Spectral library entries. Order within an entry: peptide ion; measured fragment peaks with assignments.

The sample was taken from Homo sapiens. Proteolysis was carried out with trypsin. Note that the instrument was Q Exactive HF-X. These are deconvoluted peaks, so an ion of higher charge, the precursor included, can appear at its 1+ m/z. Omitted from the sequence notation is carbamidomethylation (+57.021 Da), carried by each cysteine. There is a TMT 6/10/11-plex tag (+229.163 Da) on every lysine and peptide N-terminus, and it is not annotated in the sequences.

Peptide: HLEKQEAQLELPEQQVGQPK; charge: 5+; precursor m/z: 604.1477
1) 101.071 19 (imm Q)
2) 102.055 6 (imm E)
3) 136.076 10
4) 199.108 7 (internal PE-CO)
5) 227.103 17 (internal PE)
6) 230.170 18 (tag ion)
7) 237.168 12 (y2^2)
8) 240.098 7
9) 244.129 6
10) 355.161 19 (internal PEQ)
11) 367.229 6 (b1)
12) 376.276 21 (y1)
13) 473.330 84 (y2)
14) 483.220 11 (internal PEQQ)
15) 592.350 6
16) 596.277 6
17) 658.410 25 (y4)
18) 665.300 10
19) 683.311 15
20) 714.437 9
21) 757.478 7 (y5)
22) 778.385 6
23) 800.485 6
24) 852.480 10
25) 915.494 6
26) 966.617 8 (b4)
27) 1094.674 14 (b5)
28) 1195.726 7 (a6)
29) 1223.718 36 (b6)
30) 1294.755 50 (b7)
31) 1311.783 13
32) 1394.818 11 (a8)
33) 1422.814 90 (b8)
34) 1535.898 37 (b9)
35) 1560.768 8
36) 1636.947 8 (a10)
37) 1647.917 7 (b10-NH3)
38) 1664.941 100 (b10)
39) 1778.025 32 (b11)
40) 1811.135 67
Probability correct: 99%

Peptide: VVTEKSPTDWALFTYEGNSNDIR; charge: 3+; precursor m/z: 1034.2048
1) 175.119 12 (y1)
2) 230.170 24 (tag ion)
3) 288.203 56 (y2)
4) 301.243 9 (a1)
5) 329.238 17 (b1)
6) 428.307 8 (b2)
7) 658.398 5 (b4)
8) 775.369 12 (y7)
9) 904.412 6 (y8)
10) 1015.655 11 (b5)
11) 1057.702 4
12) 1067.475 10 (y9)
13) 1074.692 6 (a6)
14) 1102.687 16 (b6)
15) 1168.522 14 (y10)
16) 1257.685 7
17) 1300.788 5 (b8)
18) 1315.590 18 (y11)
19) 1317.808 4
20) 1415.815 100 (b9)
21) 1421.825 4
22) 1428.674 11 (y12)
23) 1499.709 7 (y13)
24) 1518.877 4
25) 1573.899 8 (a10)
26) 1601.895 26 (b10)
27) 1644.937 6 (a11)
28) 1672.932 49 (b11)
29) 1685.791 18 (y14)
30) 1758.019 3 (a12)
31) 1786.015 29 (b12)
32) 1933.084 9 (b13)
33) 1998.915 4 (y17)
34) 2016.122 7 (b14-H2O)
35) 2034.129 5 (b14)
36) 2772.363 7 (y22)
37) 2925.449 5
38) 2943.470 20
39) 3082.581 8
40) 3100.596 50 (precursor)
Probability correct: 99%

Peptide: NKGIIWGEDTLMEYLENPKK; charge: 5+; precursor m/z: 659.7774
1) 104.053 14 (imm M)
2) 110.071 28
3) 136.076 28 (imm Y)
4) 159.092 10 (imm W)
5) 230.170 27 (tag ion)
6) 248.181 13
7) 261.090 14 (internal ME)
8) 376.276 19 (y1)
9) 674.463 9
10) 830.587 62 (y3)
11) 843.582 13 (a4)
12) 871.578 32 (b4)
13) 944.631 46 (y4)
14) 956.667 7 (a5)
15) 984.662 65 (b5)
16) 1012.543 8
17) 1055.663 9 (y5-H2O)
18) 1073.674 58 (y5)
19) 1142.747 7 (a6)
20) 1170.741 33 (b6)
21) 1186.758 47 (y6)
22) 1227.764 26 (b7)
23) 1342.809 9
24) 1349.823 49 (y7)
25) 1356.806 29 (b8)
26) 1460.853 10 (y8-H2O)
27) 1471.834 100 (b9)
28) 1478.866 39 (y8)
29) 1528.861 19
30) 1544.887 11 (a10)
31) 1554.871 57 (b10-H2O)
32) 1572.882 86 (b10)
33) 1609.905 37 (y9)
34) 1667.955 13 (b11-H2O)
35) 1685.966 29 (b11)
36) 1817.007 9 (b12)
37) 1946.049 12 (b13)
38) 1978.330 26
39) 1979.100 9
40) 2619.670 17
Probability correct: 99%